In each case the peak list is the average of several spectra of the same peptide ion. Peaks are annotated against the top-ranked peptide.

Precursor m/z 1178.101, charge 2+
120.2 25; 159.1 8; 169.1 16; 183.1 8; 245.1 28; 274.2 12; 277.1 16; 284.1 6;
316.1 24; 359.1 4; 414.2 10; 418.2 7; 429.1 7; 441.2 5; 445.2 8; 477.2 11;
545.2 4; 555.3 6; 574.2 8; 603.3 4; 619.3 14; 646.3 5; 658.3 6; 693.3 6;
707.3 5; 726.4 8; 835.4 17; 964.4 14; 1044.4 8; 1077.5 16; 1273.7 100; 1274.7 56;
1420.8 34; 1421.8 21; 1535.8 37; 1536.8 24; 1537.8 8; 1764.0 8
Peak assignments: 619.3 y5, 835.4 y7, 964.4 y8, 1077.5 y9, 1273.7 y11, 1420.8 y12, 1535.8 y13, 1764.0 y15, 245.1 b2, 316.1 b3, 418.2 y3-NH3, 445.2 b4-H2O, 574.2 b5-H2O, 693.3 a6, 120.2 imm F, 1274.7 y11 M+1, 1421.8 y12 M+1, 1536.8 y13 M+1
Top candidate: LMAFEEVDFPVLESEALFIR
How sure: almost certain
Not ruled out: none
Mods: none
Chemical formula: C110H167N23O32S
Explained intensity: 74%
Bonds covered: 10 of 19
Order taken from the database: L1-M2, F4-E5, E6-V7, P10-V11, S14-E15, A16-R20

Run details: Sample from Zea mays. The spectra were recorded with HCD fragmentation. The fragment scans are low resolution (about ±0.5 m/z).